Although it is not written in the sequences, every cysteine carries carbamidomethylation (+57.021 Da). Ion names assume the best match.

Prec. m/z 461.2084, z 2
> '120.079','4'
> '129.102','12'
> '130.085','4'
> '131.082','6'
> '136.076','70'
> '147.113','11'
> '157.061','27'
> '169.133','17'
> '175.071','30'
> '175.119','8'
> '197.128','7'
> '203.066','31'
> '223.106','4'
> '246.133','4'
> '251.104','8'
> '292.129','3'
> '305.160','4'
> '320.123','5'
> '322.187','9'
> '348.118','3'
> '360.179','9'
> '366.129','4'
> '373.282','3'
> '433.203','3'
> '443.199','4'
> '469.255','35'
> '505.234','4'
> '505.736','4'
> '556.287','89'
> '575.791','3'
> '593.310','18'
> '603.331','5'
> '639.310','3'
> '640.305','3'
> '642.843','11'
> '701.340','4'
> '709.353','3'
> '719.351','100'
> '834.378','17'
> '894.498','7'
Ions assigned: 175.119 (y(1) +R); 322.187 (y(2) +F); 469.255 (y(3) +F); 556.287 (y(4) +S); 719.351 (y(5) +Y); 360.179 (y(5)++); 834.378 (y(6) +D); 203.066 (b(2) +SD); 366.129 (b(3) +Y); 305.160 (y(2)-NH3); 701.340 (y(5)-H2O); 348.118 (b(3)-H2O); 175.071 (a(2)); 223.106 (internal YS-CO); 251.104 (internal YS); 120.079 (immonium F); 136.076 (immonium Y)
Best match: SDYSFFR - almost certain, 99%
Mods: none
Formula: C43H56N10O13
Matched intensity: 72%
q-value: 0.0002
Organism: Schizosaccharomyces pombe
Precursor neutral mass: 920.402 Da
Order not shown by the fragments: none

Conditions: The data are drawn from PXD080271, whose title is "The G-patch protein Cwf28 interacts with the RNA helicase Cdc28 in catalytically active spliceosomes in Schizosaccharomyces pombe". Sampled organism(s): Schizosaccharomyces pombe. Sample details: strain: h- cwf28-TAP::KanMX4; genotype: Cwf28 C-terminally TAP-tagged; material: tandem affinity purification eluate from cells; treatment: bait: Cwf28-TAP; medium: YE + 5S, 32 °C; extract: tandem affinity purification, tryptic digest. The sample was digested using trypsin. Peptides were fragmented with HCD and the spectra were recorded on LTQ Orbitrap Elite.